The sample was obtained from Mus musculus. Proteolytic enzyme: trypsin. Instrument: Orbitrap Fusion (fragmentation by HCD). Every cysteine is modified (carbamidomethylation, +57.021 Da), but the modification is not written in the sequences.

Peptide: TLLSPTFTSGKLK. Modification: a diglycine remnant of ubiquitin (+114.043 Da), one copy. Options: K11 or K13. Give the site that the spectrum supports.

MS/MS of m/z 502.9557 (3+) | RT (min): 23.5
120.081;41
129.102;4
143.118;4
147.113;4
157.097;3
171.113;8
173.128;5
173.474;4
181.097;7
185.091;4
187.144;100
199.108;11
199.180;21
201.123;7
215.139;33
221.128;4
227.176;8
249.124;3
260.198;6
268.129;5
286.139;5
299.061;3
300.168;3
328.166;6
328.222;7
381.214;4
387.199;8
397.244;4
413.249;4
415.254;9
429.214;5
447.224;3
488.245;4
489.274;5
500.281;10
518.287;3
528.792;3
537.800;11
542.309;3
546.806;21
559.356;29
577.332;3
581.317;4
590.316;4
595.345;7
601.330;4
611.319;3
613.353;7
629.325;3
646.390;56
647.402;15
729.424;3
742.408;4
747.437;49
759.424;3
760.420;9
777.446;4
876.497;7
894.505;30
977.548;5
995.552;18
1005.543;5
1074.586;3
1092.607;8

The modification sits at K11, so the peptide is TLLSPTFTSGK[GG]LK. y1 at 147.113 and y2 at 260.198 will fit K11 but will not fit K13.

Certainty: 99%
Explained peaks: 120.081 F immonium; 129.102 y1-H2O; 147.113 y1; 157.097 internal SP-CO; 171.113 internal PT-CO; 173.128 internal LS-CO; 181.097 internal PT-H2O; 185.091 internal SP; 187.144 a2; 199.108 internal PT; 199.180 internal LL-CO; 201.123 internal LS; 215.139 b2; 221.128 internal TF-CO; 227.176 internal LL; 249.124 internal TF; 260.198 y2; 268.129 internal SPT-H2O; 286.139 internal SPT; 300.168 internal GK[GG]; 328.222 b3; 387.199 internal SGK[GG]; 397.244 b4-H2O; 413.249 internal GK[GG]L; 415.254 b4; 447.224 internal PTFT; 488.245 internal TSGK[GG]; 489.274 y8-H2O^2+; 500.281 internal SGK[GG]L; 537.800 y9-H2O^2+; 546.806 y9^2+; 559.356 y4; 581.317 y10-H2O^2+; 590.316 y10^2+; 595.345 b6-H2O; 613.353 b6; 646.390 y5; 729.424 y6-H2O; 742.408 b7-H2O; 747.437 y6; 760.420 b7; 876.497 y7-H2O; 894.505 y7; 977.548 y8-H2O; 995.552 y8; 1005.543 b10; 1074.586 y9-H2O; 1092.607 y9